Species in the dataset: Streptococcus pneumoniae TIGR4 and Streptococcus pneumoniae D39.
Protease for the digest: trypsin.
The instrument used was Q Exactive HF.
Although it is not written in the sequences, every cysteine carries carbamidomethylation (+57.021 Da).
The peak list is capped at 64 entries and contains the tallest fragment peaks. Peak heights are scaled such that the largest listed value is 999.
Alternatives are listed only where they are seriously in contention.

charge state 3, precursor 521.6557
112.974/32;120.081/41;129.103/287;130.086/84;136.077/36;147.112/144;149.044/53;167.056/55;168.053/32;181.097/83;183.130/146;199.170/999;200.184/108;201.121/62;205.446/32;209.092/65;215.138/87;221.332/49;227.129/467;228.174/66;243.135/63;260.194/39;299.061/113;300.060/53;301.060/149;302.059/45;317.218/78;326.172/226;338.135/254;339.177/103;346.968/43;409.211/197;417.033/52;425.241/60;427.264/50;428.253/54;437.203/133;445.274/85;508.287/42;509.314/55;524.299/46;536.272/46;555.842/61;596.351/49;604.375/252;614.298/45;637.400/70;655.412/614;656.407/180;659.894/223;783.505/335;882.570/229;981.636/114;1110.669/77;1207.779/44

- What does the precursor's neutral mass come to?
  Take the m/z, subtract 1.00728, multiply what remains by 3, and you get 1561.945 Da.

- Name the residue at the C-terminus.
  Lysine, i.e. K.

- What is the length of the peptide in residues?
  14 amino acid residues.

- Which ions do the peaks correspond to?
  147.112 y1
260.194 y2
317.218 y3
445.274 y4
655.412 y6
783.505 y7
882.570 y8
981.636 y9
1110.669 y10
555.842 y10++
604.375 y11++
129.103 y1-H2O
130.086 y1-NH3
427.264 y4-H2O
428.253 y4-NH3
659.894 y12-H2O++
326.172 internal-PEV

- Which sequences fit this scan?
  * LIEPEVVKPIQGLK, 0.99

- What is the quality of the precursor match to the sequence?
  The theoretical m/z is 521.6554, which gives an error of +0.6 ppm.

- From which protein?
  UPF0371 protein SPD_0310 (SPD_0310, Q04MC1, Streptococcus pneumoniae), residues 401 to 414.

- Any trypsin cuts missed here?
  Count: 0.

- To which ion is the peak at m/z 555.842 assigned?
  The peak at m/z 555.842 is assigned to y10++, which represents the last 10 residues (EVVKPIQGLK), charge 2+.